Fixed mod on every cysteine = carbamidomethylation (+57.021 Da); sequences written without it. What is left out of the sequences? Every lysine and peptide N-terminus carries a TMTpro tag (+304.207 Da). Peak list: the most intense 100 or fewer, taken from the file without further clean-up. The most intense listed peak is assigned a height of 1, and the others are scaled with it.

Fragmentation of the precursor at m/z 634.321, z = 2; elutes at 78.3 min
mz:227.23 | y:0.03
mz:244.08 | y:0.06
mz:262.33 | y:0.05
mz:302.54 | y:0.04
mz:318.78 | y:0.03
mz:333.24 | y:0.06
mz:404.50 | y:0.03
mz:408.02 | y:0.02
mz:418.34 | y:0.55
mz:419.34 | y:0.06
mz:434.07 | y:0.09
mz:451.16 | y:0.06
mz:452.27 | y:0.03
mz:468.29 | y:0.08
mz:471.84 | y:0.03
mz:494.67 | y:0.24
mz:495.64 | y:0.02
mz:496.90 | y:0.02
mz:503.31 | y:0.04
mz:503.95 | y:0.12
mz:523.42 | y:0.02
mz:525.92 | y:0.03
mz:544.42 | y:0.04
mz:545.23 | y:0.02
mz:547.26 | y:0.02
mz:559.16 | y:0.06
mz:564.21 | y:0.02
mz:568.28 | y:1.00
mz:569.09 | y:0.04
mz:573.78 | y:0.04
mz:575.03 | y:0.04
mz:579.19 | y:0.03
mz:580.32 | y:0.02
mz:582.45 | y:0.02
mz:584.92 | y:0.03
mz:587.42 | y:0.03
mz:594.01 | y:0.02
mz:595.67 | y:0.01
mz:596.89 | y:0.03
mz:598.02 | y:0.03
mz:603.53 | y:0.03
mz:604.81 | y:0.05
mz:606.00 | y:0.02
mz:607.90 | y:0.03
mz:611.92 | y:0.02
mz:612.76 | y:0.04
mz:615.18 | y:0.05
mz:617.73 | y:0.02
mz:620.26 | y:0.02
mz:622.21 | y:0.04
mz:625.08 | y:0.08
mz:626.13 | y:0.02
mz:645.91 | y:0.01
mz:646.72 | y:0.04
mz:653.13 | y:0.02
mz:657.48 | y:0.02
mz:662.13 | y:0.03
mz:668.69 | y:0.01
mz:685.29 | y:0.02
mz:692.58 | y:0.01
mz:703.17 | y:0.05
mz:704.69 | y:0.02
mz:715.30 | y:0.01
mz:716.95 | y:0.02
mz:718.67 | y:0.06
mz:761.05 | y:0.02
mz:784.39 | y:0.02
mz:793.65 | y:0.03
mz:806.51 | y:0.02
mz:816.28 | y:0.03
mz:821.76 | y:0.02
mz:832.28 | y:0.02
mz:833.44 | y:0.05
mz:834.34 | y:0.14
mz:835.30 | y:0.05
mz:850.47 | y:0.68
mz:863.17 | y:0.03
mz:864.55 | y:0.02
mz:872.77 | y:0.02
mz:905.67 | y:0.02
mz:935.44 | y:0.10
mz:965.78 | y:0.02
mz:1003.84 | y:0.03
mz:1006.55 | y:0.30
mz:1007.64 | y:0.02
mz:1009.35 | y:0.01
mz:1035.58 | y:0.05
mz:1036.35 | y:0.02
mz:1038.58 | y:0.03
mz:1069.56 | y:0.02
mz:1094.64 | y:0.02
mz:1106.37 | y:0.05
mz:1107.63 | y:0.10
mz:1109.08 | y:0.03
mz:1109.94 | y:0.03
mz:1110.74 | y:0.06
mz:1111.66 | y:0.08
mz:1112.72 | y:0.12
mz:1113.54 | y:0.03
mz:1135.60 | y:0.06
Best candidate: LPMGMTAEN
Confidence: secure, 99%
Mods: only the fixed ones | Molecular formula: C47[13C]7H91N11[15N]2O17S2 | Theoretical neutral mass: 1266.6273 Da | Matched intensity: 37% | Bond coverage: 6 of 8 | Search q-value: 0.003 | Protein match: 3-ketoacyl-CoA thiolase, mitochondrial (Acaa2, Q8BWT1) | Residues: 159-167 | Protein's organism: Mus musculus | Observed mass: 1266.627 Da
Peak labels:
* 333.24 = y3
* 434.07 = y4
* 622.21 = y6
* 850.47 = y8
* 418.34 = b1
* 834.34 = b5
* 935.44 = b6
* 1006.55 = b7
* 1135.60 = b8
* 244.08 = y2-H2O
* 1107.63 = a8
* 419.34 = b1 13C
* 835.30 = b5 13C
* 1007.64 = b7 13C

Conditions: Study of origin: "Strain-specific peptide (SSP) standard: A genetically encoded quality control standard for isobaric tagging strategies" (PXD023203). Biological source: Mus musculus. Recorded for this sample: material: liver; mixed channels: liver from 8 mouse strains (129S1/SvImJ, A/J, C57BL/6J, CAST/EiJ, NOD/ShiLtJ, NZO/HlLtJ, PWK/PhJ, WSB/EiJ). Digestion of the proteins employed trypsin. The measurements used Orbitrap Eclipse as the mass spectrometer and CID for fragmentation. The fragment scans are low resolution (about ±0.5 m/z).